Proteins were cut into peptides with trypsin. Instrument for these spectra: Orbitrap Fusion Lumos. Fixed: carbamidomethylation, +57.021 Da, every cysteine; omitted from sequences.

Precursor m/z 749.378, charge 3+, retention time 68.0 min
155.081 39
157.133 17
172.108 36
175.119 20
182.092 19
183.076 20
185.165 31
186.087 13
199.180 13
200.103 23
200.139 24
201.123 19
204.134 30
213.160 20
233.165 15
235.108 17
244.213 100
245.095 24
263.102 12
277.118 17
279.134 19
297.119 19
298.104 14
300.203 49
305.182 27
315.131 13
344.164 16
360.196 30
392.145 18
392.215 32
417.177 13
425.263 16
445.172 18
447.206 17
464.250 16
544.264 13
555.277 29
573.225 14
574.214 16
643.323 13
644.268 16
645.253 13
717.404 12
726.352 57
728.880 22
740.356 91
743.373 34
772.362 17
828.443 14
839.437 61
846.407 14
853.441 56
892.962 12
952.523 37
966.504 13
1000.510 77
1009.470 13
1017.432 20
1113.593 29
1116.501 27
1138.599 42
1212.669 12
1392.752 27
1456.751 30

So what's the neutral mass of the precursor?
With 1.00728 as the proton mass, (m/z − 1.00728) × 3 = 2245.112 Da.

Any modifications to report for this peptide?
Yes, the peptide is modified: oxidation on M9.

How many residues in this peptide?
The peptide has 20 residues.

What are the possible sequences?
  QADFEAKPM[Oxidation]VLFLGQYSTGK, probability 0.99

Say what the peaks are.
172.108 a2
182.092 b2-18
183.076 b2-17
185.165 internal-VL-28
186.087 internal-GQ
200.103 b2
200.139 internal-AK
204.134 y2
213.160 internal-VL
235.108 internal-DF-28
245.095 internal-PM[Oxidation]
263.102 internal-DF
277.118 internal-FE
297.119 b3-18
298.104 b3-17
305.182 y3
315.131 b3
344.164 internal-PM[Oxidation]V
360.196 internal-M[Oxidation]VL
392.145 internal-DFE
392.215 y4
445.172 b4-17
555.277 y5
573.225 b5-18
574.214 b5-17
644.268 b6-18
645.253 b6-17
717.404 internal-PM[Oxidation]VLFL
728.880 y13(2+)
740.356 y7
743.373 parent-18(3+)
772.362 b7-18
828.443 y15(2+)
853.441 y8
892.962 y16(2+)
966.504 y17(2+)
1000.510 y9
1017.432 b9-17
1113.593 y10
1116.501 b10-17
1212.669 y11
1392.752 y13-64
1456.751 y13

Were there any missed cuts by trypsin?
There are none.

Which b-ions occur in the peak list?
b2 and b3.

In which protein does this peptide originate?
Receptor mediated endocytosis protein, putative (EHI_105270, C4M131), residues 49 to 68.